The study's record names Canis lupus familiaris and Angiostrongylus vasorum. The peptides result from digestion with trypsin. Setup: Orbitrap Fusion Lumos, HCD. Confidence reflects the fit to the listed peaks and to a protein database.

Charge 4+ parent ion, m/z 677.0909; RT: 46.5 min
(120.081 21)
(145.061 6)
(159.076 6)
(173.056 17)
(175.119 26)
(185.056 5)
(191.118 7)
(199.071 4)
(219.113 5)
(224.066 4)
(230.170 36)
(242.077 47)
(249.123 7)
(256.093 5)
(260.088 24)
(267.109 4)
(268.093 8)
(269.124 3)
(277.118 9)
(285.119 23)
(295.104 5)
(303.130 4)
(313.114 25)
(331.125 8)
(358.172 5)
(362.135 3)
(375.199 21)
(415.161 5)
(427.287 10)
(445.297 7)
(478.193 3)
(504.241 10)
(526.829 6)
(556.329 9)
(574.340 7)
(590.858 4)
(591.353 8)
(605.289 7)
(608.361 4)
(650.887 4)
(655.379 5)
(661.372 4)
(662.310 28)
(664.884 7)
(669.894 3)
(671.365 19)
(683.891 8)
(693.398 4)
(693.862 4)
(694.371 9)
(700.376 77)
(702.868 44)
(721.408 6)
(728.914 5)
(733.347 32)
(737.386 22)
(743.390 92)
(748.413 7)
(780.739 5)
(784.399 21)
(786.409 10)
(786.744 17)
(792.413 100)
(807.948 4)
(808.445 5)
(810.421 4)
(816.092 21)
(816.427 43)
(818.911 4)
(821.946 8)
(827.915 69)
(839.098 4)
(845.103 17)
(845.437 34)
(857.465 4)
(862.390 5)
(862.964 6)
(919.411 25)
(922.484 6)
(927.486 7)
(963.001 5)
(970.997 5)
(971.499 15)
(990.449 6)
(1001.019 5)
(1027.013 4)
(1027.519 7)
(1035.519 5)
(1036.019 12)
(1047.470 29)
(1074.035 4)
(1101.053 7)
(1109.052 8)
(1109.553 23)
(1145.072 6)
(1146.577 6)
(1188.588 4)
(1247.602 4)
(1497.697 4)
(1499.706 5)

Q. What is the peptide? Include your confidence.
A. GDSAFESK(+229.16)SYK(+229.16)GAGEAGTEAER
Confidence: firm
Other candidates: nothing close

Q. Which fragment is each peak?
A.
120.08,immonium F
145.06,a2
159.08,SA internal
173.06,b2
175.12,y1
191.12,AF-CO internal
219.11,AF internal
230.17,tag ion
242.08,b3-H2O
249.12,FE-CO internal
260.09,b3
277.12,FE internal
303.13,a4
313.11,b4-H2O
331.13,b4
358.17,y3-NH3
375.20,y3
427.29,SK(+229.16)-H2O internal
445.30,SK(+229.16) internal
478.19,b5
504.24,y4
556.33,ESK(+229.16)-H2O internal
574.34,ESK(+229.16) internal
605.29,y5
608.36,K(+229.16)SY internal
661.37,ESK(+229.16)S internal
662.31,y6
671.37,y15+++
693.86,y12-H2O++
700.38,y16+++
702.87,y12++
721.41,FESK(+229.16) internal
733.35,y7
743.39,y17+++
784.40,y13++
792.41,y18+++
816.09,y19+++
816.43,y19+++ M+1
818.91,y14-H2O++
827.92,y14++
845.10,y20+++
845.44,y20+++ M+1
862.39,y8
919.41,y9
922.48,b14++
990.45,y10
1047.47,y11

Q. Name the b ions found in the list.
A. b2, b3, b4, b5 and b14.

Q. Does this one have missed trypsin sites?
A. Number missed: 2, directly after K8 and K11.

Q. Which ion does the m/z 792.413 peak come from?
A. The ion observed at m/z 792.413 is y18+++. It represents the last 18 residues (FESKSYKGAGEAGTEAER), charge 3+.

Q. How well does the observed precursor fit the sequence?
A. The calculated m/z equals 677.0909; accordingly, the error equals 0.0 ppm.